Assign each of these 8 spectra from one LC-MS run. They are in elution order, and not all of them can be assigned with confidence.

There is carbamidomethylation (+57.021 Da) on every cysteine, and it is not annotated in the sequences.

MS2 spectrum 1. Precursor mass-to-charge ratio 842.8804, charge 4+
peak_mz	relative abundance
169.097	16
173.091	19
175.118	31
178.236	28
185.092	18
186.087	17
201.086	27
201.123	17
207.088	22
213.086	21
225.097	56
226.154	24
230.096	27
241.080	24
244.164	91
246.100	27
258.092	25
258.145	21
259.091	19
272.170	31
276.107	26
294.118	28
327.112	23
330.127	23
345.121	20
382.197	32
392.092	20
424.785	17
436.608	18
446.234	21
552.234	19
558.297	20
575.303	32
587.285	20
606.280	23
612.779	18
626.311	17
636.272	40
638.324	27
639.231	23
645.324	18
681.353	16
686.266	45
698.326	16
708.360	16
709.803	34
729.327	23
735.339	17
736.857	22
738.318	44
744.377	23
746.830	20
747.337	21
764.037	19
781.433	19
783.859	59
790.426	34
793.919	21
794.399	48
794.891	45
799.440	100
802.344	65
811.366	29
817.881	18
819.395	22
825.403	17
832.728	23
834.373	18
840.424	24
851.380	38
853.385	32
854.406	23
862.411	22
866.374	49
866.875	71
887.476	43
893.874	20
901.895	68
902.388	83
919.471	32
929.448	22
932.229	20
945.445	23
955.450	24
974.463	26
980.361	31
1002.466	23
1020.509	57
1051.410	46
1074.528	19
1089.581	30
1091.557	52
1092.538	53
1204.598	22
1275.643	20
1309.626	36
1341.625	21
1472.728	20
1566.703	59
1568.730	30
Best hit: HSS[+79.9663]PITDREPAFGQQAPCSMATESKGELEK (90%)
Calculated monoisotopic mass: 3367.4850 Da
Identified fragments: 575.303 is y5+ | 790.426 is y7+ | 919.471 is y8+ | 1020.509 is y9+ | 1091.557 is y10+ | 1309.626 is y12+ | 735.339 is y13++ | 1566.703 is y14+ | 783.859 is y14++ | 225.097 is b2+ | 392.092 is b3+ | 552.234 is b9++ | 636.272 is b11++ | 709.803 is b12++ | 738.318 is b13++ | 802.344 is b14++ | 866.374 is b15++ | 901.895 is b16++ | 258.145 is y2-H2O+ | 1074.528 is y10-NH3+ | 1204.598 is y11-H2O+ | 207.088 is b2-H2O+ | 294.118 is b3-H3PO4+ | 587.285 is b11-H3PO4++ | 327.112 is int. PCS-H2O | 345.121 is int. PCS | 866.875 is b15++ isotope

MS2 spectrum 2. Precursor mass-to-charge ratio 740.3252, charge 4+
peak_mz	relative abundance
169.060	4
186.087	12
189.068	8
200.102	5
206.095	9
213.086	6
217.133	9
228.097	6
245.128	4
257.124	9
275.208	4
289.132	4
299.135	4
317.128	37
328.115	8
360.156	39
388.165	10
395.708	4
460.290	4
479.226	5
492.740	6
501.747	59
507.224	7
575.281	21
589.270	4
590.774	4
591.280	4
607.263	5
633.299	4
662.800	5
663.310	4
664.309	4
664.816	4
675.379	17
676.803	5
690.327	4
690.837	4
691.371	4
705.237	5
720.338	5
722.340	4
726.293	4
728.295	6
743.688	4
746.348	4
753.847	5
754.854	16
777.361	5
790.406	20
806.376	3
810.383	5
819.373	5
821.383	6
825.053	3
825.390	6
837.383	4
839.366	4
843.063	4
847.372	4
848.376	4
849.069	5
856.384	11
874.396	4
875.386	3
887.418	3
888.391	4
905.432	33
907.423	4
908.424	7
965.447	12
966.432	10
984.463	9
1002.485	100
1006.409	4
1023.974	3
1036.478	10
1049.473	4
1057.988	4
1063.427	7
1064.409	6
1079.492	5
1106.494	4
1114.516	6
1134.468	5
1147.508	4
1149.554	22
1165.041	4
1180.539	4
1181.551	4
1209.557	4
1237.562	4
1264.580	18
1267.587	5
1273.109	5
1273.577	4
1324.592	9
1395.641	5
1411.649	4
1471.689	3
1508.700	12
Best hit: MGQAGSTIS[+79.9663]NSHAQPFDFPDDSQNAKK (70%); alternatively MGQAGSTISNS[+79.9663]HAQPFDFPDDSQNAKK (30%)
The doubt is over which residue is modified.
Identified fragments (top candidate): 275.208 is y2+ | 460.290 is y4+ | 675.379 is y6+ | 790.406 is y7+ | 395.708 is y7++ | 905.432 is y8+ | 1002.485 is y9+ | 501.747 is y9++ | 1149.554 is y10+ | 575.281 is y10++ | 1264.580 is y11+ | 1411.649 is y12+ | 1508.700 is y13+ | 754.854 is y13++ | 189.068 is b2+ | 317.128 is b3+ | 388.165 is b4+ | 746.348 is b8+ | 887.418 is y8-H2O+ | 492.740 is y9-H2O++ | 1057.988 is y19-H3PO4++ | 1114.516 is y20-H3PO4++ | 1165.041 is y21-H3PO4++ | 676.803 is b14-H3PO4++ | 856.384 is b17-H3PO4++ | 289.132 is a3+ | 186.087 is int. GQ | 200.102 is int. QA | 213.086 is int. PD | 217.133 is int. PF-CO | 245.128 is int. PF | 257.124 is int. GQA | 328.115 is int. PDD | 360.156 is int. PFD | 507.224 is int. PFDF

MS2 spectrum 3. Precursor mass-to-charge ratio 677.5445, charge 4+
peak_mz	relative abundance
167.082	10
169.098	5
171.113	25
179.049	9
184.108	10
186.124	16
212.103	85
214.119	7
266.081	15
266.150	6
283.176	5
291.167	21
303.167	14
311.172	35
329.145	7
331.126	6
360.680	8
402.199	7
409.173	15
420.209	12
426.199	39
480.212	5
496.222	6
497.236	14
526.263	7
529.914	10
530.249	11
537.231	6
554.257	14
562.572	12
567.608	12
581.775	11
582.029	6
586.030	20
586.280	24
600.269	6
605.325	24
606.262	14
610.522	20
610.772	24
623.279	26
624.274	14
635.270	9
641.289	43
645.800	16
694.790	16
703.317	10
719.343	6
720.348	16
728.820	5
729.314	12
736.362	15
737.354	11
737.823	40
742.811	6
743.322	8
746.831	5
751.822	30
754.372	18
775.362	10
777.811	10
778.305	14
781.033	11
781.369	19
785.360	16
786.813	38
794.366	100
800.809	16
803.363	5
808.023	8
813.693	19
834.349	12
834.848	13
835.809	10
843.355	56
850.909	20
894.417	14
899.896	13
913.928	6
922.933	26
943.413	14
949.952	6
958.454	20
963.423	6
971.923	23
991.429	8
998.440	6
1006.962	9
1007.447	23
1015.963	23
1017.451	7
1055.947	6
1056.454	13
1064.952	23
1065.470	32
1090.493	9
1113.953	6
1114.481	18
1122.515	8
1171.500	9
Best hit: AVPNVDAGSIIS[+79.9663]DTERS[+79.9663]DDGKESGK (55%); alternatively AVPNVDAGSIIS[+79.9663]DT[+79.9663]ERSDDGKESGK (45%)
The doubt is over which residue is modified.
Identified fragments (top candidate): 291.167 is y3+ | 420.209 is y4+ | 605.325 is y6+ | 303.167 is y6++ | 720.348 is y7+ | 360.680 is y7++ | 694.790 is y12++ | 835.809 is y14++ | 1113.953 is y20++ | 171.113 is b2+ | 186.124 is y2-H2O+ | 402.199 is y4-H2O+ | 645.800 is y12-H3PO4++ | 786.813 is y14-H3PO4++ | 843.355 is y15-H3PO4++ | 899.896 is y16-H3PO4++ | 943.413 is y17-H3PO4++ | 971.923 is y18-H3PO4++ | 1007.447 is y19-H3PO4++ | 1064.952 is y20-H3PO4++ | 794.366 is b9-NH3+ | 311.172 is int. VPN | 329.145 is int. NVD | 331.126 is int. DAGS | 426.199 is int. PNVD | 497.236 is int. PNVDA | 554.257 is int. PNVDAG

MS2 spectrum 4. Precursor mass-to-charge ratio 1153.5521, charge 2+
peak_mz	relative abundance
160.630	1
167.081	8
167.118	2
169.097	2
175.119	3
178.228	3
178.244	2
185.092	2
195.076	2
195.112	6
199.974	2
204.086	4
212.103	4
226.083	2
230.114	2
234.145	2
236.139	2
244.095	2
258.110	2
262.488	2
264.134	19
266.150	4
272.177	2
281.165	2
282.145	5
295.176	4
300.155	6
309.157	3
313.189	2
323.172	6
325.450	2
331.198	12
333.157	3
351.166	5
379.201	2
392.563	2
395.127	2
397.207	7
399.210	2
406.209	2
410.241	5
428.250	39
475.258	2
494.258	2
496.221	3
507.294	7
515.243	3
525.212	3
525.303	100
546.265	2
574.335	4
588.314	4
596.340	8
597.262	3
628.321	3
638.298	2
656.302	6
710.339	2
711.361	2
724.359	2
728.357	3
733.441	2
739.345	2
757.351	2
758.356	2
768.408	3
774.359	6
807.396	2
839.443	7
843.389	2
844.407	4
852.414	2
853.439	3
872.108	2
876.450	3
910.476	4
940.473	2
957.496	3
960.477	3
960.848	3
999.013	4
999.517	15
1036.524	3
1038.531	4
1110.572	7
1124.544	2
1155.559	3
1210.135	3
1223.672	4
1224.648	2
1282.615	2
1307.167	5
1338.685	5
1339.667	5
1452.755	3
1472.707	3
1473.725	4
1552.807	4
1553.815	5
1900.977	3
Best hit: AAS[+79.9663]PPSYTLDLGESQLAPPPSK (75%); alternatively AASPPS[+79.9663]YTLDLGESQLAPPPSK (20%)
The doubt is over which residue is modified.
Identified fragments (top candidate): 234.145 is y2+ | 331.198 is y3+ | 428.250 is y4+ | 525.303 is y5+ | 596.340 is y6+ | 1110.572 is y11+ | 1223.672 is y12+ | 1338.685 is y13+ | 1552.807 is y15+ | 999.013 is y19++ | 313.189 is y3-H2O+ | 410.241 is y4-H2O+ | 507.294 is y5-H2O+ | 1036.524 is y10-NH3+ | 768.408 is y15-NH3++ | 212.103 is b3-H3PO4+ | 309.157 is b4-H3PO4+ | 406.209 is b5-H3PO4+ | 656.302 is b7-H3PO4+ | 757.351 is b8-H3PO4+ | 1155.559 is b12-H3PO4+ | 167.081 is int. PS-H2O | 167.118 is int. PP-CO | 169.097 is int. AP | 185.092 is int. PS | 195.112 is int. PP | 264.134 is int. PPS-H2O | 266.150 is int. APP | 282.145 is int. PPS | 300.155 is int. LGE | 1553.815 is y15+ isotope

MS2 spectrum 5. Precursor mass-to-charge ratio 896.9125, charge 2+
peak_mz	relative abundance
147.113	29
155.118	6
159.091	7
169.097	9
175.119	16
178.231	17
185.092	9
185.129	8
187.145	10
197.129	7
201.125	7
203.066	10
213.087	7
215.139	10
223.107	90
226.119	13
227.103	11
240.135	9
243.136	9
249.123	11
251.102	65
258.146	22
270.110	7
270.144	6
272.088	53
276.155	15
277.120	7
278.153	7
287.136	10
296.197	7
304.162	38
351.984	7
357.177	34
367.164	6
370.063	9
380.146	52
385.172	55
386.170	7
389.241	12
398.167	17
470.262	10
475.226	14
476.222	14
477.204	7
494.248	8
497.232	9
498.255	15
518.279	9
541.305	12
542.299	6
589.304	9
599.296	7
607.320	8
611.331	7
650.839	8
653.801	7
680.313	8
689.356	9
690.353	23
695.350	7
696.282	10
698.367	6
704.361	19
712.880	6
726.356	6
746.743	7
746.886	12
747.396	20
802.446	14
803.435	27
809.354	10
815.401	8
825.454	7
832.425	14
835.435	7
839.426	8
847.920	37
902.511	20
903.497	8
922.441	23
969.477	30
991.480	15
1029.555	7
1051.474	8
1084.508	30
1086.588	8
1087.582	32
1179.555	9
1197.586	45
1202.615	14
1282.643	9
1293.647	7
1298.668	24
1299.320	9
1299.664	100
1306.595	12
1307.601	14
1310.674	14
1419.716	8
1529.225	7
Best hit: SDS[+79.9663]LILDHQWELEK (95%)
Calculated monoisotopic mass: 1791.8080 Da
Identified fragments: 147.113 is y1+ | 276.155 is y2+ | 389.241 is y3+ | 518.279 is y4+ | 704.361 is y5+ | 832.425 is y6+ | 969.477 is y7+ | 1084.508 is y8+ | 1197.586 is y9+ | 599.296 is y9++ | 1310.674 is y10+ | 203.066 is b2+ | 370.063 is b3+ | 258.146 is y2-H2O+ | 815.401 is y6-NH3+ | 1293.647 is y10-NH3+ | 746.886 is y12-H3PO4++ | 272.088 is b3-H3PO4+ | 385.172 is b4-H3PO4+ | 498.255 is b5-H3PO4+ | 611.331 is b6-H3PO4+ | 726.356 is b7-H3PO4+ | 991.480 is b9-H3PO4+ | 1306.595 is b11-H3PO4+ | 653.801 is b11-H3PO4++ | 847.920 is precursor-H3PO4++ | 159.091 is Imm-W | 1307.601 is b11-H3PO4+ isotope

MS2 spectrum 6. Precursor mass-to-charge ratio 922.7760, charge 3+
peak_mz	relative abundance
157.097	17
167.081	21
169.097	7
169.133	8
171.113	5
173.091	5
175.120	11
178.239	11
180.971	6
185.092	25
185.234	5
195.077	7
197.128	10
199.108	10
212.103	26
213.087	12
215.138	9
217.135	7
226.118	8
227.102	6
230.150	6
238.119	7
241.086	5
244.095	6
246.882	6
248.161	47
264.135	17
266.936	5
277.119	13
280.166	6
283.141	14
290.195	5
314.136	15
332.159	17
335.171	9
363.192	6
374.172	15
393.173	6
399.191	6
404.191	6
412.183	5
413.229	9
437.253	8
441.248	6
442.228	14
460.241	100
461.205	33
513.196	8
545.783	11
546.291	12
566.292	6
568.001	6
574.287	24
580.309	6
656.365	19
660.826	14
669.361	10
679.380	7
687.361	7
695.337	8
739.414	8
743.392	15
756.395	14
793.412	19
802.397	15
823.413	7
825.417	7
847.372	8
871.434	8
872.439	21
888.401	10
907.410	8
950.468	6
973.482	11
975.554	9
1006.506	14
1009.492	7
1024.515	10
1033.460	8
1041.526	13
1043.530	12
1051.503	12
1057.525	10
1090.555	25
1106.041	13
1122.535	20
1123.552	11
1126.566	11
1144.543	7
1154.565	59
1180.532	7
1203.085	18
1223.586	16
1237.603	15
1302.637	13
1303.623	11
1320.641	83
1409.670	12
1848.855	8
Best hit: YPS[+79.9663]PPVGSVSAPNLPTAEENLEYVR (45%); alternatively YPSPPVGSVS[+79.9663]APNLPTAEENLEYVR (30%); alternatively YPSPPVGS[+79.9663]VSAPNLPTAEENLEYVR (15%)
The doubt is over which residue is modified.
Identified fragments (top candidate): 175.120 is y1+ | 437.253 is y3+ | 566.292 is y4+ | 679.380 is y5+ | 793.412 is y6+ | 1051.503 is y8+ | 1122.535 is y9+ | 1223.586 is y10+ | 1320.641 is y11+ | 660.826 is y11++ | 1302.637 is y11-H2O+ | 1303.623 is y11-NH3+ | 1024.515 is b11-H3PO4+

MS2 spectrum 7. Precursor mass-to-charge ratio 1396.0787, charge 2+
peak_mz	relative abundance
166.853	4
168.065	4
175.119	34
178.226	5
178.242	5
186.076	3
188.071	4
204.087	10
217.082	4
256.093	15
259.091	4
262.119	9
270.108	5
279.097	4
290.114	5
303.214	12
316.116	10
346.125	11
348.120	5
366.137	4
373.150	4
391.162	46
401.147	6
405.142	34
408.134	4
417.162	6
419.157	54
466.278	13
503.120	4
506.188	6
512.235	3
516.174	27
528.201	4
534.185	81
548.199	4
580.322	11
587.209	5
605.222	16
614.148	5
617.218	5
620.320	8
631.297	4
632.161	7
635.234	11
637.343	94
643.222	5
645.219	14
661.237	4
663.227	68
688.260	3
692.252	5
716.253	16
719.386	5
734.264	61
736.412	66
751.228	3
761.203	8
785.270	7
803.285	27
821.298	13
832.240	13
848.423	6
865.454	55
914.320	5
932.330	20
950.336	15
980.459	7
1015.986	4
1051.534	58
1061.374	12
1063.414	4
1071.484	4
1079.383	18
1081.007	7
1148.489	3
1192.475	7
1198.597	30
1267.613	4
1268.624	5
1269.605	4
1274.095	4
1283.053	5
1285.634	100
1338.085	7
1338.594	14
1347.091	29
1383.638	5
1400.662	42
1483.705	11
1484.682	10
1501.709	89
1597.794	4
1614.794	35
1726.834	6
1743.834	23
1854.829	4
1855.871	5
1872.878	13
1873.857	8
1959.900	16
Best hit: [+42.0106]-SGS[+79.9663]YDEASEEITDSFWEVGNYKR (90%); alternatively [+42.0106]-S[+79.9663]GSYDEASEEITDSFWEVGNYKR (5%)
The doubt is over which residue is modified.
Calculated monoisotopic mass: 2790.1334 Da
Identified fragments (top candidate): 175.119 is y1+ | 303.214 is y2+ | 466.278 is y3+ | 580.322 is y4+ | 637.343 is y5+ | 736.412 is y6+ | 865.454 is y7+ | 1051.534 is y8+ | 1198.597 is y9+ | 1285.634 is y10+ | 1400.662 is y11+ | 1501.709 is y12+ | 1614.794 is y13+ | 1743.834 is y14+ | 1872.878 is y15+ | 1959.900 is y16+ | 980.459 is y16++ | 1015.986 is y17++ | 632.161 is b5+ | 761.203 is b6+ | 832.240 is b7+ | 620.320 is y5-NH3+ | 719.386 is y6-NH3+ | 848.423 is y7-NH3+ | 1267.613 is y10-H2O+ | 1383.638 is y11-NH3+ | 1483.705 is y12-H2O+ | 1484.682 is y12-NH3+ | 1071.484 is y18-H2O++ | 256.093 is b3-H3PO4+ | 419.157 is b4-H3PO4+ | 534.185 is b5-H3PO4+ | 614.148 is b5-H2O+ | 663.227 is b6-H3PO4+ | 734.264 is b7-H3PO4+ | 821.298 is b8-H3PO4+ | 950.336 is b9-H3PO4+ | 1079.383 is b10-H3PO4+ | 1192.475 is b11-H3PO4+ | 1347.091 is precursor-H3PO4++ | 217.082 is int. SE | 259.091 is int. EE | 279.097 is int. YD | 316.116 is int. DEA | 346.125 is int. SEE | 417.162 is int. EASE | 503.120 is int. GS[+79.9663]YD | 1268.624 is y10-H2O+ isotope

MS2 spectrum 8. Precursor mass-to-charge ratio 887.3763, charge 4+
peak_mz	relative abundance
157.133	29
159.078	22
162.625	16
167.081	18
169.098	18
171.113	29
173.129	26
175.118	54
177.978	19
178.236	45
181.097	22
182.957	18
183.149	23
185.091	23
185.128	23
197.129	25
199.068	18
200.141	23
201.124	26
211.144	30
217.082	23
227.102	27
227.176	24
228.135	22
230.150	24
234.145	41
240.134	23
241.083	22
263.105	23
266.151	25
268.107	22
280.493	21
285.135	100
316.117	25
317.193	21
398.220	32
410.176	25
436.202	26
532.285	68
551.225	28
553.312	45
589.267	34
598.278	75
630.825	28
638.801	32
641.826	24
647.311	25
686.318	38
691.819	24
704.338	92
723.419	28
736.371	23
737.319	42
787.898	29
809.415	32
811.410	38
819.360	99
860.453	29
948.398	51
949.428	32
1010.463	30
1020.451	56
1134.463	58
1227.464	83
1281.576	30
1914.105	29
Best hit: ALLGTS[+79.9663]LLLDGVES[+79.9663]ESDEEFFDAEDGDSQAAR (25%); alternatively ALLGTS[+79.9663]LLLDGVESES[+79.9663]DEEFFDAEDGDSQAAR (20%); alternatively ALLGT[+79.9663]SLLLDGVES[+79.9663]ESDEEFFDAEDGDSQAAR (20%); alternatively ALLGT[+79.9663]SLLLDGVESES[+79.9663]DEEFFDAEDGDSQAAR (15%)
The doubt is over which residue is modified.
Identified fragments (top candidate): 175.118 is y1+ | 317.193 is y3+ | 532.285 is y5+ | 647.311 is y6+ | 704.338 is y7+ | 819.360 is y8+ | 410.176 is y8++ | 948.398 is y9+ | 1134.463 is y11+ | 185.128 is b2+ | 736.371 is b7+ | 686.318 is y7-H2O+ | 157.133 is a2+ | 316.117 is int. DAE

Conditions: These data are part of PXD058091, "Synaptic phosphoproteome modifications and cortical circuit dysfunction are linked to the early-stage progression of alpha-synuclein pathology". Sample species: Mus musculus. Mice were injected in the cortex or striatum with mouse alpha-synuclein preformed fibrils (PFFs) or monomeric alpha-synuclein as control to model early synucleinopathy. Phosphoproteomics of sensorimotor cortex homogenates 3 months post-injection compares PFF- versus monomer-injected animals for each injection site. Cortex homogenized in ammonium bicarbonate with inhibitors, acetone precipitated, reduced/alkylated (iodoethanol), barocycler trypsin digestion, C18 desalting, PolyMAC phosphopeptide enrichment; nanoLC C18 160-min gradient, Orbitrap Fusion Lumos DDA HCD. Sample conditions: strain: C57; material: sensorimotor cortex homogenate; treatment: alpha-synuclein preformed fibrils; time: 3 months post-injection; extract: phosphopeptide enrichment (PolyMAC). The proteins were cleaved with trypsin. Data were collected with HCD fragmentation on Orbitrap Fusion Lumos.